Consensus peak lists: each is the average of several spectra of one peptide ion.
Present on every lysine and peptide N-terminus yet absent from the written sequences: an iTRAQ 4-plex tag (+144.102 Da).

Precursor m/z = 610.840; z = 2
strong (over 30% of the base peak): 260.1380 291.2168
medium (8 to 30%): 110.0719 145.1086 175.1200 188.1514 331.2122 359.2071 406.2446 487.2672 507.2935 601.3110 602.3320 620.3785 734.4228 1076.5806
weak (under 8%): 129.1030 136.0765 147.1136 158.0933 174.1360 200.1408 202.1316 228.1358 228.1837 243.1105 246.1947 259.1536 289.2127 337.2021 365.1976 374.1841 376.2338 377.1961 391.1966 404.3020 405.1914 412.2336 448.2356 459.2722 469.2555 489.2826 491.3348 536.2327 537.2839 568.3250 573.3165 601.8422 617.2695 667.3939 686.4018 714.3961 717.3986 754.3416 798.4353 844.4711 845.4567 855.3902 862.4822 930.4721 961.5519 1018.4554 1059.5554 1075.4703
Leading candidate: DVQNLTDK - very high, 99%
Molecular formula: C46[13C]6H89N13[15N]2O18
Bond coverage: 7 of 7
Order not shown by the fragments: none
Explained peaks:
ion	m/z
y1	291.2168
y2	406.2446
y3	507.2935
y4	620.3785
y5	734.4228
y6	862.4822
y7	961.5519
b1	260.1380
b2	359.2071
b3	487.2672
b4	601.3110
b5	714.3961
b7	930.4721
y3-18	489.2826
y5-17	717.3986
y6-18	844.4711
y6-17	845.4567
b3-18	469.2555
a2	331.2122
a3	459.2722
a4	573.3165
a5	686.4018
prec-18^2	601.8422
prec-17^2	602.3320
int VQ-28	200.1408
int VQ	228.1358
int QN	243.1105
cleaved tag	145.1086

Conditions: Organism: Plasmodium falciparum. Fragmentation method: HCD.